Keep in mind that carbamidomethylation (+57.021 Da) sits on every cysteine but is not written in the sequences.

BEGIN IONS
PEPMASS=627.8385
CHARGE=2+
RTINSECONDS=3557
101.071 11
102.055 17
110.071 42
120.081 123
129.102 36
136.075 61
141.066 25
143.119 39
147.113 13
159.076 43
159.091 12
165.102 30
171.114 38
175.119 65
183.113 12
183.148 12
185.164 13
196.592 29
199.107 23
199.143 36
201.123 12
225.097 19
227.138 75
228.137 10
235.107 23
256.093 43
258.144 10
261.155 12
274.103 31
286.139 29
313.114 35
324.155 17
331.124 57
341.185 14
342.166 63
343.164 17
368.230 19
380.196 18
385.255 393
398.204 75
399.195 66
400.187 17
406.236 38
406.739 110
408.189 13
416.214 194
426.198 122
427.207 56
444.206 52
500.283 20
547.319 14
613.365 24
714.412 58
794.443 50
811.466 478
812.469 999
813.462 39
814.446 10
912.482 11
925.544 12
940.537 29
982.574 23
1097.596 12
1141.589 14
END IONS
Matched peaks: y1 +R (175.119) | y3 +PL (385.255) | y4 +D (500.283) | y5 +I (613.365) | y6 +T (714.412) | y7 +P (811.466) | y7²⁺ (406.236) | b2 +GT (159.076) | b3 +D (274.103) | b4 +G (331.124) | b5 +L (444.206) | y3-NH3 (368.230) | y7-NH3 (794.443) | b2-H2O (141.066) | b3-H2O (256.093) | b4-H2O (313.114) | b5-H2O (426.198) | a5 (416.214) | int. DGL (286.139)
Proposed peptide: GTDGLPTIDPLR
Posterior probability: 99%
PTMs: none
Chemical formula: C54H91N15O19
Mass error: +0.7 ppm
Bonds covered: 9 of 11
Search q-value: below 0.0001
Protein: Uncharacterized protein (SMACR_08723, A0A8S8ZAQ6)
Protein positions: 67-78
Precursor neutral mass: 1253.662 Da

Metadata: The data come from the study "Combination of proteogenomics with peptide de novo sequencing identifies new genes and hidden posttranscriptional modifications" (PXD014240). Sample organism: Sordaria macrospora. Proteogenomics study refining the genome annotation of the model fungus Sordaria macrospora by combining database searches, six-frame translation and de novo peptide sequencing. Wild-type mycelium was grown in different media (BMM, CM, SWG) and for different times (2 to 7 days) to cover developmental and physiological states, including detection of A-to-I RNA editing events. The sample: strain: R19027 (wild type); genotype: wild type; genome: PRJNA391581; material: mycelium; time: 7 days; medium: BMM liquid medium; method: trypsin digestion, pH 8. Enzyme: trypsin.